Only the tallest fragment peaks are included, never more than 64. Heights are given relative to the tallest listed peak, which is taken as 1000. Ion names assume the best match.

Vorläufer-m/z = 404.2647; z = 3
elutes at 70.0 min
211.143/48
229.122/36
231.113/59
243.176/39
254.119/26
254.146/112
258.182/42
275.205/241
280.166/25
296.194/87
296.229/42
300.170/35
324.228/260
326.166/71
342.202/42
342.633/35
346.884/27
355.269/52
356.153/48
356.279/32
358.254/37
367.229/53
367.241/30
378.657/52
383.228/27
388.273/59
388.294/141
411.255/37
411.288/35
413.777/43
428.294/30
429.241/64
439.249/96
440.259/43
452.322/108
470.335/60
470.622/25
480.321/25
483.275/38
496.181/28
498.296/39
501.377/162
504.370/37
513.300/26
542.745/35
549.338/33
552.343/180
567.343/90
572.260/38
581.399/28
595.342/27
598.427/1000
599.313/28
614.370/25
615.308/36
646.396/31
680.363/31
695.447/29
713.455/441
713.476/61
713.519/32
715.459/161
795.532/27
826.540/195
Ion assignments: y2 (275.21), y3 (388.29), y4 (501.38), y5 (598.43), y6 (713.46), y7 (826.54), y7 2+ (413.78), y2-NH3 (258.18), y5-NH3 (581.40), y6-H2O (695.45), b3-H2O (254.15), b4-H2O (367.23), b5-H2O (480.32), b6-H2O (595.34), int. PL (211.14), int. PLL (324.23), int. LID (342.20), int. LLK (355.27), int. PLLK (452.32)
Top hit: ALSLIDPLLKK
Reliability: 0.99
Also possible: -
Monoisotopic mass: 1209.7697 Da | Precursor mass error: +2.2 ppm | Cleavages seen: 6 of 10 | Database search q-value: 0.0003 | Protein: YaiO beta-barrel domain-containing protein (Fjoh_3923, A5FCY8) | Species: Flavobacterium johnsoniae | Measured neutral mass: 1209.772 Da | Stretches of unproven order: A1-L4

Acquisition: The biological source of the sample is Flavobacterium johnsoniae. Experimental condition: medium: CYE medium. Protein digestion was performed with trypsin. What were the spectra measured on? timsTOF Pro.